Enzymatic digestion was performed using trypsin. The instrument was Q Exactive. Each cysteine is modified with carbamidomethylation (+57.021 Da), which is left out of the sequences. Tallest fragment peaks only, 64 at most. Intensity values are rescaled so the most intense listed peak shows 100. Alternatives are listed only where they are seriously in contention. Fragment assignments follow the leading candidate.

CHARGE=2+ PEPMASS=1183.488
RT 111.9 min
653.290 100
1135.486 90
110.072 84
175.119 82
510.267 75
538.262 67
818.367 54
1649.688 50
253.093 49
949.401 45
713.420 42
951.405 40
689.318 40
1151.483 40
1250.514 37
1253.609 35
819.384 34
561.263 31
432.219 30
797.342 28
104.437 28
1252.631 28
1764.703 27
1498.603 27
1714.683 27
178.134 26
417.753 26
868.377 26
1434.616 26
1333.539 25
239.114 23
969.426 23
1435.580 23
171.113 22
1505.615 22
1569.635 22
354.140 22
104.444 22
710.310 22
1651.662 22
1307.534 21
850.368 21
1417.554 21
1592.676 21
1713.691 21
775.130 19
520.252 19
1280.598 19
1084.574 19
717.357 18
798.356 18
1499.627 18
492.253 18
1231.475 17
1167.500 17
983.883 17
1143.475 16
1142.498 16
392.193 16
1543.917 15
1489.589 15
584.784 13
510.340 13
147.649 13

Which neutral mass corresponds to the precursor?
(m/z − 1.00728) × 2 = 2364.961 Da.

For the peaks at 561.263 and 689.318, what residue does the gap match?
With a residue mass of 128.059, glutamine (Q) matches the gap of 128.055.

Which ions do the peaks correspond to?
b6 653.290, y8 1135.486, imm. H 110.072, y1 175.119, a5 510.267, b5 538.262, y6 818.367, y14-CH4SO 1649.688, internal HD 253.093, y7 949.401, b10-H2O 951.405, y5 689.318, parent-CH4SO++ 1151.483, y9 1250.514, y4 561.263, y3 432.219, b8 797.342, y15-CH4SO 1764.703, y11 1498.603, y14 isotope 1714.683, b9 868.377, y10-CH4SO 1333.539, internal TH 239.114, b10 969.426, b2 171.113, y12 1569.635, internal THD 354.140, b7 710.310, b9-H2O 850.368, b13 1417.554, y14 1713.691, b5-H2O 520.252, b12 1231.475

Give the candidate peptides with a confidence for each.
- LGETHDGSATM(ox)DWMEQEQER | confident

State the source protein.
Elongation factor G 1 (fusA1, Q7WRC7), residues 40 to 59.

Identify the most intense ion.
The ion b6 accounts for m/z 653.290: the first 6 residues (LGETHD), charge 1+.

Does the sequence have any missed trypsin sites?
None.